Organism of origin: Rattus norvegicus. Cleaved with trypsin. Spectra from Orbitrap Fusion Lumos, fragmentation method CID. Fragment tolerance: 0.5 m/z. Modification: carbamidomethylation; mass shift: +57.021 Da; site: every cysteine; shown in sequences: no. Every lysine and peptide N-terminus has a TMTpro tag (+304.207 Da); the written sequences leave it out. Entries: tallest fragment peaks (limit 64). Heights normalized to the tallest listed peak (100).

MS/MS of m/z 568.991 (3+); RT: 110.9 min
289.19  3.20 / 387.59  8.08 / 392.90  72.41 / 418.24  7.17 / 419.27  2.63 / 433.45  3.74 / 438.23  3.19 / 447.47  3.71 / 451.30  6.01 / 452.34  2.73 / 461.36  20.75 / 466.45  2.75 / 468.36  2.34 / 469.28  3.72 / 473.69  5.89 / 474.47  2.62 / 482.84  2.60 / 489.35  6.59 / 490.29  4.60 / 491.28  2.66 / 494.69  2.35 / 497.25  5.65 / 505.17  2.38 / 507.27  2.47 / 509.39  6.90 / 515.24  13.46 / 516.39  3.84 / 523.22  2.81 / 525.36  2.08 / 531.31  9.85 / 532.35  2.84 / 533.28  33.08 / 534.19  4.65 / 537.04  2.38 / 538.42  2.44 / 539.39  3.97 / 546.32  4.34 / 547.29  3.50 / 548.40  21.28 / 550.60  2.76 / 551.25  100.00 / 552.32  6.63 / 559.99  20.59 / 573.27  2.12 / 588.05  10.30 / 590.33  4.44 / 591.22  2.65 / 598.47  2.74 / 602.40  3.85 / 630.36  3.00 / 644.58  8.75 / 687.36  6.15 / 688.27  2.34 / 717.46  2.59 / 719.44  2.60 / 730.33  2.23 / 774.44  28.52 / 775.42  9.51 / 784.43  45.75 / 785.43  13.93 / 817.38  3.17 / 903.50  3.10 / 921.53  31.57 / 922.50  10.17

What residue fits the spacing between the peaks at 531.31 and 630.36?
The match is valine (V): gap 99.05, residue mass 99.07.

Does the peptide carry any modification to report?
No, none.

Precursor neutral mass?
Computed: 1703.951 Da. Method: (m/z − 1.00728) × 3.

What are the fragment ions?
y2	289.19
y3	418.24
y4	531.31
y5	630.36
y6	687.36
y7	784.43
y7^2	392.90
b2	489.35
b3	602.40
b4	717.46
b5	774.44
b6	921.53
b9^2	588.05
b10^2	644.58
a2 or b6^2	461.36
y3 iso1	419.27
y4 iso1	532.35
y6 iso1	688.27
b5 iso1	775.42
y7 iso1	785.43
b6 iso1	922.50

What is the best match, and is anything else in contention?
ALIDGFPGVLENR 99%

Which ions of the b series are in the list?
b2, b3, b4, b5, b6, b9 and b10.

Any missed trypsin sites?
There are none.